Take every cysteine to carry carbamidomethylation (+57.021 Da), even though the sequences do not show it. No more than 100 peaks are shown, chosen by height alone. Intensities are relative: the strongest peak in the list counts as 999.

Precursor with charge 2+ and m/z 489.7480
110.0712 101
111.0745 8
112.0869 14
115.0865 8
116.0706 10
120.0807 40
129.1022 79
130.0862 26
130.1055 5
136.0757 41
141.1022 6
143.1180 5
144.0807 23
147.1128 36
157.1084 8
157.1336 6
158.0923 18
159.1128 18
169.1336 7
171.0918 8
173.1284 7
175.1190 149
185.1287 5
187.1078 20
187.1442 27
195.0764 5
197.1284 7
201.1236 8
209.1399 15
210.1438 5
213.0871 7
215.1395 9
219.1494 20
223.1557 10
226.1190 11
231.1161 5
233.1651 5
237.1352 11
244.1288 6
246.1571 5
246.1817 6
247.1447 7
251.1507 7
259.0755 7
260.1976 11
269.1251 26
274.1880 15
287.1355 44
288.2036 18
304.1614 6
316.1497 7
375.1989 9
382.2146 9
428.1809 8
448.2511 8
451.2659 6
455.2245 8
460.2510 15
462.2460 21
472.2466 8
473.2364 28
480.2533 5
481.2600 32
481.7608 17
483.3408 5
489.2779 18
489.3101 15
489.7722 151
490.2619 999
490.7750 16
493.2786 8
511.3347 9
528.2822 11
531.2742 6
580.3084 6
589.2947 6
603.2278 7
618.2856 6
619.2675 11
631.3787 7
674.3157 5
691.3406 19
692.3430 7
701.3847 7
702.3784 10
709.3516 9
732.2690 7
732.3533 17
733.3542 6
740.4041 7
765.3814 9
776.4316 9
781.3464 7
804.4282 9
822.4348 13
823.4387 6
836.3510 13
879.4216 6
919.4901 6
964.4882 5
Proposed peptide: VFIDENNK
Confidence: 90%
Lower-ranked matches: -
Elemental formula: C43H67N11O15
Theoretical neutral mass: 977.4818 Da
Matched intensity: 10%
Bonds covered: 5 of 7
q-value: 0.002
Observed mass: 977.481 Da
Order not shown by the fragments: D4-E5
Peak labels: 120.0807 (imm. F); 129.1022 (y1-H2O); 130.0862 (y1-NH3); 130.1055 (y1-H2O 13C); 147.1128 (y1); 219.1494 (a2); 244.1288 (y2-NH3); 247.1447 (b2); 375.1989 (y3); 619.2675 (y5); 732.3533 (y6); 733.3542 (y6 13C); 879.4216 (y7)

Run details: Digestion was done with trypsin. How were the spectra acquired? On Orbitrap Exploris 480, using HCD.